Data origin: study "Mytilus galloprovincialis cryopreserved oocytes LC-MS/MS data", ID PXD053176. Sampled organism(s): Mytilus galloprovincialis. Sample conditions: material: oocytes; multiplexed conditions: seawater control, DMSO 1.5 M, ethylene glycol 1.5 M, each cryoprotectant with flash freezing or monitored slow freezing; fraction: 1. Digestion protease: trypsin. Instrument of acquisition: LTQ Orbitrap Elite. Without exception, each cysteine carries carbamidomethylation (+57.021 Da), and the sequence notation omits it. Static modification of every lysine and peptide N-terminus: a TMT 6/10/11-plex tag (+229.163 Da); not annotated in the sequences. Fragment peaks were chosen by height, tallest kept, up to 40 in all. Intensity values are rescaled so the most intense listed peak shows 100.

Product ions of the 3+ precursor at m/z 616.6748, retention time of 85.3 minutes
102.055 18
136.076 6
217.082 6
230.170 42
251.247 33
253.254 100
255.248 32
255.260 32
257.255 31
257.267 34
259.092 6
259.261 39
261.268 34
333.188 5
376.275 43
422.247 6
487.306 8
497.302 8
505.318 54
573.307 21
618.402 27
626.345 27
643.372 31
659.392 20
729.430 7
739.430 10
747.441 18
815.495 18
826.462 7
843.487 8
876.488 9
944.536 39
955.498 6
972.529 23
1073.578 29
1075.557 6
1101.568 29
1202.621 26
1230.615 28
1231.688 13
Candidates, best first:
  RAGELSEEEIEK: almost certain
Modified residues: only the fixed ones
Chemical formula: C73[13C]8H136N18[15N]2O28
Share of listed intensity explained: 56%
Bond coverage: 7 of 11
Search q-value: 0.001
Protein: Small ribosomal subunit protein uS13 (MGAL_10B015393, A0A8B6G0N3)
Protein positions: 55-66
Species: Mytilus galloprovincialis
Neutral mass: 1847.003 Da
Fragment matches:
102.055 18 imm. E
136.076 6 unassigned
217.082 6 unassigned
230.170 42 whole tag
251.247 33 unassigned
253.254 100 unassigned
255.248 32 unassigned
255.260 32 unassigned
257.255 31 unassigned
257.267 34 unassigned
259.092 6 unassigned
259.261 39 unassigned
261.268 34 unassigned
333.188 5 unassigned
376.275 43 y1
422.247 6 b6^2
487.306 8 y2-18
497.302 8 b3-17
505.318 54 y2
573.307 21 unassigned
618.402 27 y3
626.345 27 b4-17
643.372 31 b4
659.392 20 unassigned
729.430 7 y4-18
739.430 10 b5-17
747.441 18 y4
815.495 18 a6
826.462 7 b6-17
843.487 8 b6
876.488 9 y5
944.536 39 a7
955.498 6 b7-17
972.529 23 b7
1073.578 29 a8
1075.557 6 unassigned
1101.568 29 b8
1202.621 26 a9
1230.615 28 b9
1231.688 13 unassigned